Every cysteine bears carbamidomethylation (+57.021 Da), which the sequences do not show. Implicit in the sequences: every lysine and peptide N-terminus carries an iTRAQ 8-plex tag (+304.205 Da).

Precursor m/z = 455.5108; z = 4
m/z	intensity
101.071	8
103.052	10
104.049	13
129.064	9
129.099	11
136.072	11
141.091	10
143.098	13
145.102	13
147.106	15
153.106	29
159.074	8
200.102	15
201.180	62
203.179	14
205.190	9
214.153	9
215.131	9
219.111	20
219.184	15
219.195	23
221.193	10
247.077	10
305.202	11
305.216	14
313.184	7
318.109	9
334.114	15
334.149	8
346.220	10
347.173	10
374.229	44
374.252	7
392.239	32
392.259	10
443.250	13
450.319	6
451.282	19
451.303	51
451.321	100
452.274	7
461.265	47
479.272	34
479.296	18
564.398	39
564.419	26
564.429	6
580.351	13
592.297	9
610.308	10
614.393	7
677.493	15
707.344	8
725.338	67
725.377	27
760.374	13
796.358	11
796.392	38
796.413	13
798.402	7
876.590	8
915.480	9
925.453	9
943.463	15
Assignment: SSMDAFAQILK - 99%
Calculated monoisotopic mass: 1818.0171 Da; Explained intensity: 41%; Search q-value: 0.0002; Precursor neutral mass: 1818.014 Da
Peak assignments:
y1 451.321
y2 564.398
y3 677.493
y5 876.590
b1 392.239
b2 479.272
b3 610.308
b4 725.338
b5 796.392
b6 943.463
b2-H2O 461.265
b3-H2O 592.297
b4-H2O 707.344
b6-H2O 925.453
a2 451.282
internal AQI 313.184
internal MDA 318.109
internal FAQ 347.173
Q immonium 101.071

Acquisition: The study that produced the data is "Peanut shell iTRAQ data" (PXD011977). The analysed material came from Arachis hypogaea. Sample conditions: run type: fraction series; material: shell; extract: high-pH reversed-phase peptide fraction; itraq channels: mixed treatment conditions. Protease: trypsin. Spectra from TripleTOF 5600.